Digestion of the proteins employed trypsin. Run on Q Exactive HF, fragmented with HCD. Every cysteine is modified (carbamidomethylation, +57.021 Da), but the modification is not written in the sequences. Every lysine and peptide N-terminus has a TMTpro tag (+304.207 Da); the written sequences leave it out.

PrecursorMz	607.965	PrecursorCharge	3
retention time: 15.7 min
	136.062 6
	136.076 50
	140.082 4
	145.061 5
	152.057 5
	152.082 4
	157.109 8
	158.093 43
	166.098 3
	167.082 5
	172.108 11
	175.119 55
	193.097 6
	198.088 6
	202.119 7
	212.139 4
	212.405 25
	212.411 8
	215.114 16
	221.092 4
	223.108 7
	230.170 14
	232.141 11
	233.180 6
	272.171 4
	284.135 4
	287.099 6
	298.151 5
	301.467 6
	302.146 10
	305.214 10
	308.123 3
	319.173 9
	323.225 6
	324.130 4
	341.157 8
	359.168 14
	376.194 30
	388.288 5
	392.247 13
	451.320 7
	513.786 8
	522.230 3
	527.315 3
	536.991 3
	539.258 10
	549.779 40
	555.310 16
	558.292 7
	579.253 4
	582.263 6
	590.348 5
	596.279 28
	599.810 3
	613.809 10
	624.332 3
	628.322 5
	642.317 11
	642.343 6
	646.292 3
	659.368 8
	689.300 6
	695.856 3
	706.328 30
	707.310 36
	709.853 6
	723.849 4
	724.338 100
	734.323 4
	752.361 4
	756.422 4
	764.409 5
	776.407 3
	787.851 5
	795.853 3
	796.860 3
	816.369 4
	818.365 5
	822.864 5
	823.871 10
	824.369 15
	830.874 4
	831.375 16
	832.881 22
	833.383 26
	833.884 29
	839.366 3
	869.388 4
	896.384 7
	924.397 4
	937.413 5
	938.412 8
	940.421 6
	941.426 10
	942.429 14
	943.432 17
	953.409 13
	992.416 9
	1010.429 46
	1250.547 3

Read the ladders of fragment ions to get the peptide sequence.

The precursor appears at m/z 607.965 with charge 3+; its neutral mass is 1820.873 Da.

y fragments, read from the C-terminus, starting with one water and one proton (19.018):
y1 175.119: +156.101 = R
y2 232.141: +57.022 = G
y3 319.173: +87.032 = S
y4 376.194: +57.021 = G
y5 539.258: +163.064 = Y
y6 596.279: +57.021 = G
y7 724.338: +128.059 = Q
y8 839.366: +115.028 = D
y9 896.384: +57.018 = G
y10 953.409: +57.025 = G
y11 1010.429: +57.020 = G
Beyond the last y ion, up to the whole peptide (MH+): 811.45 = an unassigned stretch

b series, N-terminal residue first, counted from a proton (1.007):
b1 392.247: +391.240 = S with the terminal +304.21
b2 555.310: +163.063 = Y
b3 642.343: +87.033 = S

Between the cleavages of b 642.343 and y 1010.429, by the precursor mass: 170.12 = a gap that may be A + V, or G + L/I (this step gives no order)

So far the sequence reads SYS{170.12}GGGDQGYGSGR, with masses in place of the unread parts.

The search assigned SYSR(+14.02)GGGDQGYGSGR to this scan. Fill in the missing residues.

The gap of 170.12 is R(+14.02), calculated 170.117.
Total: 1820.873 Da calculated, 1820.873 Da from the precursor.

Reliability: 90%
Ions assigned: y7 at 724.338, y1 at 175.119, immonium Y at 136.076, y11 at 1010.429, y1-NH3 at 158.093, b8^2 at 549.779, y7-NH3 at 707.310, y4 at 376.194, y7-H2O at 706.328, y6 at 596.279, y2-NH3 at 215.114, b2 at 555.310, y4-NH3 at 359.168, y10 at 953.409, b1 at 392.247, b10^2 at 642.317, y2 at 232.141, y5 at 539.258, cleaved tag at 305.214, y3-NH3 at 302.146, b9^2 at 613.809, y3 at 319.173, y11-H2O at 992.416, y1-H2O at 157.109, y9 at 896.384, b3 at 642.343, internal GY-CO at 193.097, internal GGGD at 287.099, y12-NH3^2 at 582.263, internal GS at 145.061, internal GY at 221.092, b12^2 at 752.361, y6-NH3 at 579.253, b11^2 at 723.849, a2 at 527.315, y13-NH3 at 1250.547, y5-NH3 at 522.230, y8 at 839.366, b3-H2O at 624.332, internal YGS at 308.123